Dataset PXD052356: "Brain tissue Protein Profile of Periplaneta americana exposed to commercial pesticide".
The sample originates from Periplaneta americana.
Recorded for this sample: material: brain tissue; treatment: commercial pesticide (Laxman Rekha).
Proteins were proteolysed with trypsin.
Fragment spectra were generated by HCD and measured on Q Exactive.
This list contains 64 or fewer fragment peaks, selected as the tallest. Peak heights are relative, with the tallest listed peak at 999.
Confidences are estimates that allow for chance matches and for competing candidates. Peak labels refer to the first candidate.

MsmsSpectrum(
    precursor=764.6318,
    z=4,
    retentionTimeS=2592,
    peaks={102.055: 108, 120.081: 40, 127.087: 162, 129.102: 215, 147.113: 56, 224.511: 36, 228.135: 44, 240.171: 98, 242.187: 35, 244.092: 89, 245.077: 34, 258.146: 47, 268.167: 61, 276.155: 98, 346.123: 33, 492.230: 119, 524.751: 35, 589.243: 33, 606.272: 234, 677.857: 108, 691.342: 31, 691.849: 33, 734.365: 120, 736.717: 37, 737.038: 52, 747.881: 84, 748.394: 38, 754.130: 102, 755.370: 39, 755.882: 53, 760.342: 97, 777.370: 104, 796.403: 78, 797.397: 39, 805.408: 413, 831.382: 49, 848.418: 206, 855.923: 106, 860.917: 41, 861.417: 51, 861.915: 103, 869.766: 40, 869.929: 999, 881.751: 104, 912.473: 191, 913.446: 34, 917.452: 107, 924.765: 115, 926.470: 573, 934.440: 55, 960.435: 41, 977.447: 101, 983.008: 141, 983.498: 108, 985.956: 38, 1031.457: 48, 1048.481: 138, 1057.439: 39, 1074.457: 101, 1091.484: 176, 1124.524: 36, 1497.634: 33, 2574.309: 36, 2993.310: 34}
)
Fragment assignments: y1 (147.113) | y2 (276.155) | y4 (492.230) | y5 (606.272) | y6 (777.370) | y7 (848.418) | y8 (977.447) | y9 (1091.484) | b2 (242.187) | b12^2 (691.342) | b13^2 (747.881) | b14^2 (805.408) | b15^2 (869.929) | b16^2 (926.470) | b17^2 (983.008) | b19^3 (736.717) | y1-H2O (129.102) | y2-H2O (258.146) | y5-NH3 (589.243) | y6-NH3 (760.342) | y7-NH3 (831.382) | y8-NH3 (960.435) | y9-NH3 (1074.457) | b8-NH3 (912.473) | b14-H2O^2 (796.403) | b15-H2O^2 (860.917) | b15-NH3^2 (861.417) | b16-H2O^2 (917.452) | int(LN) (228.135) | int(NE) (244.092) | int(DE) (245.077) | int(ESE) (346.123) | imm(E) (102.055) | b12^2 M+1 (691.849) | b15-NH3^2 M+1 (861.915)
Possible sequences: {"KLESELQTLHSDLDELLNEAK[+43.0058]NSEEK": 0.90}
Modified residues: carbamylation on K21 | Calculated mass: 3054.4993 Da | Explained intensity: 72% | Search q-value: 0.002 | Protein: Myosin heavy chain, muscle (ANN_16030, A0ABQ8SHU0) | Species: Periplaneta americana | Order not shown by the fragments: K1-L2, E3-D12, S23-E24